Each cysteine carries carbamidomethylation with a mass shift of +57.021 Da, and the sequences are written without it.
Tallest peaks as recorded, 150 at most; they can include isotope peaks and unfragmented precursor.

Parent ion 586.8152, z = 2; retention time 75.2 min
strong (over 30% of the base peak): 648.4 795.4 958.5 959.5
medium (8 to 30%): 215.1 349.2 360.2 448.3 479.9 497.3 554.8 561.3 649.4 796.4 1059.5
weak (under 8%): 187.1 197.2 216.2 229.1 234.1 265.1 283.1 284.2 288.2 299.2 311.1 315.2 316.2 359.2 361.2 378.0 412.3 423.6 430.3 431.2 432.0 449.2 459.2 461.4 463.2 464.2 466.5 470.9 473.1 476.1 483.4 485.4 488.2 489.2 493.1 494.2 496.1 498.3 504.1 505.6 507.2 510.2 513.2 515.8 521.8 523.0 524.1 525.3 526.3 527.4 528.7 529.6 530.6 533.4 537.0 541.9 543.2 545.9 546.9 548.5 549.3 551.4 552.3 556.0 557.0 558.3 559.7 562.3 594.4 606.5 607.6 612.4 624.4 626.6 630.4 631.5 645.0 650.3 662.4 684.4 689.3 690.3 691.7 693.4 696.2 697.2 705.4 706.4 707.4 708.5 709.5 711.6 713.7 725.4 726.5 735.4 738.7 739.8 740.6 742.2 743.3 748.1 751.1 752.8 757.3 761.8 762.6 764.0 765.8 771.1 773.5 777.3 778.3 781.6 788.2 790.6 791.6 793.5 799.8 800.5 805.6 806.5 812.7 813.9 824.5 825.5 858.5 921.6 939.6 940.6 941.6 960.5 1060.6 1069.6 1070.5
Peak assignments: y2 (234.1) | y3 (349.2) | y4 (448.3) | y5 (561.3) | y6 (648.4) | y7 (795.4) | y8 (958.5) | y8++ (479.9) | y9 (1059.5) | b2 (215.1) | b4 (525.3) | b5 (612.4) | b6 (725.4) | b7 (824.5) | b8 (939.6) | y7-H2O (777.3) | b3-H2O (360.2) | b6-H2O (707.4) | b7-H2O (806.5) | a2 (187.1) | a4 (497.3) | y4 isotope (449.2) | b4 isotope (526.3) | y5 isotope (562.3) | y6 isotope (649.4) | b6-H2O isotope (708.5) | y7-H2O isotope (778.3) | y7 isotope (796.4) | b7 isotope (825.5) | y8 isotope (959.5) | y9 isotope (1060.6)
Suggested sequence: ITYFSIVDSK (almost certain, 99%)
Modified residues: none
Formula: C55H85N11O17
Intensity explained: 63%
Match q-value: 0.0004
From protein: Threonine--tRNA ligase (thrS, Q5ZZU9)
Protein positions: 102-111
Residues whose order the peaks leave open: S9-K10

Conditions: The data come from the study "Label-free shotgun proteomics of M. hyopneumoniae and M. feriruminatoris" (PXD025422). The study's record names Mesomycoplasma hyopneumoniae 232 and Mycoplasma feriruminatoris. Peptides were produced with trypsin as the protease. The mass spectrometer used was LTQ Orbitrap Velos, with CID as the fragmentation method. Fragment masses are of low resolution, good to about 0.5 m/z.